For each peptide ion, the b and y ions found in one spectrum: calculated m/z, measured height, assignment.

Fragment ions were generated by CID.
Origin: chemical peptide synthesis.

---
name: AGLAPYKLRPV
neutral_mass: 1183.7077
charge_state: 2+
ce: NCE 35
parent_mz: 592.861
mz_array: [215.139, 242.150, 313.187, 371.240, 388.245, 436.771, 472.290, 484.324, 485.795, 528.832, 534.322, 557.343, 573.303, 612.419, 701.398, 775.482, 814.482, 872.535, 943.572, 970.583]
intensity_array: [50, 170, 80, 70, 30, 710, 400, 180, 190, 70, 20, 70, 20, 140, 10, 80, 40, 1000, 70, 90]
annotation: ["y2", "b3", "b4", "y3", "y6++", "y7++", "y8++", "y4", "b9++", "y9++", "b10++", "y10++", "b6", "y5", "b7", "y6", "b8", "y7", "y8", "b9"]

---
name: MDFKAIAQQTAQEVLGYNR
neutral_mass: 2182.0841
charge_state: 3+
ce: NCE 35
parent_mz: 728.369
mz_array: [289.162, 394.143, 452.225, 453.231, 489.754, 509.247, 517.260, 522.238, 525.272, 567.784, 575.796, 593.275, 603.303, 622.331, 639.826, 667.332, 703.855, 706.359, 721.399, 731.853, 739.373, 777.396, 781.388, 795.915, 831.434, 837.930, 850.442, 866.440, 905.455, 947.972, 978.500, 1004.993, 1026.529, 1033.514, 1049.537, 1134.561, 1150.585, 1205.598]
intensity_array: [70, 10, 210, 60, 30, 1000, 30, 20, 20, 50, 30, 40, 90, 530, 70, 160, 60, 200, 170, 30, 30, 110, 650, 10, 20, 880, 140, 270, 110, 210, 170, 50, 20, 40, 60, 40, 30, 50]
annotation: ["y2", "b3", "y3", "b8++", "y8++", "y4", "b9++", "b4", "y9++", "b10++", "y10++", "b5", "b11++", "y5", "y11++", "b12++", "y12++", "b6", "y6", "b13++", "y13++", "b7", "b14++", "y14++", "y15++", "b15++", "y7", "b16++", "b8", "b17++", "y8", "b18++", "y18++", "b9", "y9", "b10", "y10", "b11"]

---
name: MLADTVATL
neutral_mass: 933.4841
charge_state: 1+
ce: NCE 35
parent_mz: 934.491
mz_array: [316.169, 403.255, 431.196, 504.303, 532.244, 619.330, 631.312, 690.367, 702.349, 803.397]
intensity_array: [34, 23, 161, 46, 138, 46, 724, 103, 747, 1000]
annotation: ["b3", "y4", "b4", "y5", "b5", "y6", "b6", "y7", "b7", "b8"]

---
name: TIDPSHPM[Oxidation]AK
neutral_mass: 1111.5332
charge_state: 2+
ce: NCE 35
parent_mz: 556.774
mz_array: [215.139, 300.152, 330.166, 343.668, 392.195, 427.219, 449.708, 462.238, 483.721, 506.250, 514.251, 599.297, 651.310, 686.329, 783.382, 895.398, 898.409, 966.435]
intensity_array: [120, 20, 230, 30, 450, 10, 1000, 220, 20, 50, 40, 30, 90, 40, 580, 10, 370, 30]
annotation: ["b2", "y5++", "b3", "y6++", "y7++", "b4", "y8++", "y4", "b9++", "y9++", "b5", "y5", "b6", "y6", "y7", "b8", "y8", "b9"]

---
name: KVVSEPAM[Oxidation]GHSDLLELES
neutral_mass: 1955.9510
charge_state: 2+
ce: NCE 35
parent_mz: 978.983
mz_array: [327.239, 477.219, 543.314, 590.303, 627.793, 684.335, 703.387, 711.404, 740.877, 805.398, 818.414, 858.439, 861.940, 865.401, 905.446, 915.460, 926.461, 1042.505, 1052.519, 1099.527, 1139.551, 1246.562, 1254.578, 1367.662, 1414.652, 1480.746, 1543.694, 1609.789, 1630.726, 1729.795]
intensity_array: [10, 20, 100, 10, 20, 40, 20, 30, 100, 380, 20, 40, 580, 20, 20, 40, 1000, 10, 50, 40, 20, 20, 60, 40, 160, 70, 10, 10, 40, 10]
annotation: ["b3", "y4", "b5", "y5", "b12++", "b13++", "y6", "b7", "b14++", "b15++", "y7", "b8", "b16++", "y16++", "y8", "b9", "b17++", "y9", "b10", "y10", "b11", "y11", "b12", "b13", "y13", "b14", "y14", "b15", "y15", "y16"]

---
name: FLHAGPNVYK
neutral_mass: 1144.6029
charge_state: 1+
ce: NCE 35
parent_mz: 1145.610
mz_array: [398.219, 409.245, 469.256, 523.287, 526.277, 620.340, 677.362, 737.373, 748.399, 836.441, 885.458, 998.542, 999.505]
intensity_array: [60, 20, 70, 20, 90, 260, 690, 130, 600, 920, 730, 40, 1000]
annotation: ["b3", "y3", "b4", "y4", "b5", "y5", "y6", "b7", "y7", "b8", "y8", "y9", "b9"]

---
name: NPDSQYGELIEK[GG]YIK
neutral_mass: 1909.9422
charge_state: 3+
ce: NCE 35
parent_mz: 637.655
mz_array: [212.103, 260.197, 327.130, 333.203, 397.724, 414.162, 423.260, 454.266, 510.808, 542.221, 575.329, 603.840, 665.398, 685.372, 705.284, 744.852, 749.401, 762.305, 792.917, 794.441, 826.384, 850.430, 882.926, 891.348, 898.957, 907.525, 1004.432, 1020.609, 1117.516, 1246.559]
intensity_array: [35, 70, 18, 35, 70, 53, 263, 368, 281, 88, 70, 509, 298, 684, 105, 53, 88, 88, 754, 1000, 105, 386, 123, 386, 193, 386, 228, 70, 88, 70]
annotation: ["b2", "y2", "b3", "y4++", "y5++", "b4", "y3", "y6++", "y7++", "b5", "y8++", "y9++", "y4", "y10++", "b6", "b12++", "y11++", "b7", "y12++", "y5", "b13++", "y13++", "b14++", "b8", "y14++", "y6", "b9", "y7", "b10", "b11"]

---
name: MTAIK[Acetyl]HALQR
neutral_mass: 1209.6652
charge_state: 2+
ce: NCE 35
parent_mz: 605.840
mz_array: [175.119, 233.095, 303.178, 304.133, 312.682, 362.694, 397.735, 398.213, 416.262, 417.217, 454.755, 487.299, 489.796, 518.784, 540.320, 587.322, 624.358, 724.381, 794.463, 795.418, 907.547, 908.502, 978.584, 1036.561, 1079.632]
intensity_array: [60, 50, 130, 140, 30, 10, 130, 30, 240, 150, 190, 440, 540, 20, 320, 580, 1000, 210, 810, 390, 210, 190, 190, 180, 50]
annotation: ["y1", "b2", "y2", "b3", "y5++", "b6++", "y6++", "b7++", "y3", "b4", "b8++", "y4", "y8++", "b9++", "y9++", "b5", "y5", "b6", "y6", "b7", "y7", "b8", "y8", "b9", "y9"]

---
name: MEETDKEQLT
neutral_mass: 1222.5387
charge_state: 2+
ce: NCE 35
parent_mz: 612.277
mz_array: [233.150, 261.090, 361.208, 367.655, 390.133, 482.235, 490.251, 491.181, 496.205, 546.756, 552.747, 618.346, 733.373, 734.303, 834.420, 863.345, 963.463, 991.404, 1092.505, 1104.488]
intensity_array: [70, 90, 10, 10, 70, 30, 20, 50, 200, 40, 1000, 20, 60, 50, 90, 40, 200, 240, 20, 60]
annotation: ["y2", "b2", "y3", "b6++", "b3", "y8++", "y4", "b4", "b8++", "y9++", "b9++", "y5", "y6", "b6", "y7", "b7", "y8", "b8", "y9", "b9"]

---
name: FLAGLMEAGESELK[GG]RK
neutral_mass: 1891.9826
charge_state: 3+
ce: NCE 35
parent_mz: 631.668
mz_array: [261.160, 332.197, 389.218, 437.759, 502.302, 530.791, 545.352, 566.309, 696.351, 752.893, 781.404, 816.922, 833.423, 873.464, 874.510]
intensity_array: [60, 20, 10, 10, 40, 30, 30, 30, 190, 50, 210, 1000, 20, 90, 20]
annotation: ["b2", "b3", "b4", "y6++", "b5", "y8++", "y3", "y9++", "y11++", "y12++", "y13++", "y14++", "b8", "y15++", "y6"]

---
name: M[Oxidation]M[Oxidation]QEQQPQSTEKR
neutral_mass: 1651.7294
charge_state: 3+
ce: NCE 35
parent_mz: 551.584
mz_array: [175.119, 295.078, 303.214, 310.672, 423.137, 432.257, 487.257, 533.304, 551.286, 552.179, 615.807, 620.336, 680.238, 748.395, 753.354, 808.296, 845.448, 973.506, 1033.408, 1120.440]
intensity_array: [30, 160, 270, 20, 1000, 50, 180, 420, 10, 20, 340, 230, 770, 40, 140, 310, 500, 20, 20, 10]
annotation: ["y1", "b2", "y2", "y5++", "b3", "y3", "y8++", "y4", "y9++", "b4", "y10++", "y5", "b5", "y6", "y12++", "b6", "y7", "y8", "b8", "b9"]